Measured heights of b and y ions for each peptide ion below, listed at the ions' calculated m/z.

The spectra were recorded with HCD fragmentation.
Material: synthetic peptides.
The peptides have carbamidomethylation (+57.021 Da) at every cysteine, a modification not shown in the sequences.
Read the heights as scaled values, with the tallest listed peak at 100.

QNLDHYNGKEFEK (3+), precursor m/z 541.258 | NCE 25
147.113 34 y1
243.109 17 b2
423.224 6 y3
507.748 41 y8^2
552.266 25 y4
576.278 69 y9^2
608.279 20 b5
633.791 88 y10^2
673.810 6 b11^2
690.333 100 y11^2
737.383 21 y6
738.331 28 b12^2
747.355 77 y12^2
851.426 26 y7

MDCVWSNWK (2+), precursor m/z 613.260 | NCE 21
147.113 6 y1
247.075 24 b2
333.192 8 y2
407.105 39 b3
447.235 9 y3
490.226 33 y7^2
506.174 26 b4
534.267 36 y4
547.740 6 y8^2
692.253 12 b5
720.346 100 y5
779.285 3 b6
819.415 29 y6
893.328 1 b7
979.445 37 y7
1079.407 2 b8
1094.472 25 y8

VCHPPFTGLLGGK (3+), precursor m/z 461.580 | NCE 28
131.081 2 y3^2
147.113 17 y1
187.624 5 y4^2
204.134 13 y2
244.166 4 y5^2
260.106 10 b2
261.156 66 y3
296.139 6 b5^2
323.200 16 y7^2
369.673 16 b6^2
374.240 85 y4
397.165 51 b3
420.197 11 b7^2
445.261 9 y9^2
448.708 8 b8^2
487.324 23 y5
493.787 80 y10^2
494.218 10 b4
505.250 3 b9^2
544.345 100 y6
562.317 9 y11^2
591.271 13 b5
642.332 77 y12^2
645.393 93 y7
738.339 33 b6
792.461 13 y8
839.387 4 b7
889.514 14 y9
896.408 22 b8
986.567 44 y10
1009.492 9 b9

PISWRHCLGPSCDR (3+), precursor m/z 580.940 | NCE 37
175.119 61 y1
211.144 16 b2
298.176 6 b3
317.634 4 y5^2
469.227 4 b7^2
537.209 5 y4
551.232 3 y9^2
629.282 4 y10^2
634.261 18 y5
691.283 36 y6
722.322 4 y11^2
765.838 100 y12^2
804.367 14 y7
822.380 39 y13^2
964.398 6 y8
1101.456 9 y9

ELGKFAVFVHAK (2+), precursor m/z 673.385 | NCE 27
147.113 16 y1
218.150 30 y2
243.134 9 b2
300.155 6 b3
355.209 42 y3
428.250 11 b4
454.277 14 y4
523.811 15 y9^2
552.322 50 y10^2
564.814 29 b10^2
575.319 16 b5
600.332 36 b11^2
601.346 41 y5
608.864 22 y11^2
646.356 17 b6
700.414 27 y6
745.424 11 b7
771.451 59 y7
892.493 7 b8
918.520 100 y8
991.561 16 b9
1046.615 5 y9
1103.636 23 y10
1128.620 11 b10
1199.657 6 b11